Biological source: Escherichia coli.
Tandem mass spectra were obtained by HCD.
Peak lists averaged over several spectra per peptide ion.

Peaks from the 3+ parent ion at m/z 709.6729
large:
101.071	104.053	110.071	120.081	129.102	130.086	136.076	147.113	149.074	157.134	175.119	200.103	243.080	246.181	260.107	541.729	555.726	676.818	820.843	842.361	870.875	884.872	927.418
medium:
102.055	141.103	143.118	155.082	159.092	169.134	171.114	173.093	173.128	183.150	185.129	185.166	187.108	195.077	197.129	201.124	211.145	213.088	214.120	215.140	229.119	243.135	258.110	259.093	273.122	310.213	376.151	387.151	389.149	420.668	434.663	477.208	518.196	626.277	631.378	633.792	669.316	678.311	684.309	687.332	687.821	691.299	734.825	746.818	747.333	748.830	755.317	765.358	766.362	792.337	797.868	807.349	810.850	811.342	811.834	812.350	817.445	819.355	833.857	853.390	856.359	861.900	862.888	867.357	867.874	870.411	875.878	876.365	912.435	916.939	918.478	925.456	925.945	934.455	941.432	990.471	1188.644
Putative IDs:
* MQEEIAQLEVTGESGAGLVK and a potassium ion in place of a proton (+37.956 Da), position not fixed by the fragments - 90%
Protein match: Nucleoid-associated protein YbaB (ybaB, P0A8B5)
Taxon: Escherichia coli
Annotated peaks: y1 (147.113); y2 (246.181); y7 (631.378); y9 (817.445); y18 2+ (934.455); b2 (260.107); b3 (389.149); b4 (518.196); y1-H2O (129.102); y1-NH3 (130.086); y18-NH3 2+ (925.945); b2-NH3 (243.080); b6-H2O (684.309); b8-H2O (925.456); int. SGAG (273.122); int. QEE (387.151); Q immonium (101.071); E immonium (102.055); M immonium (104.053)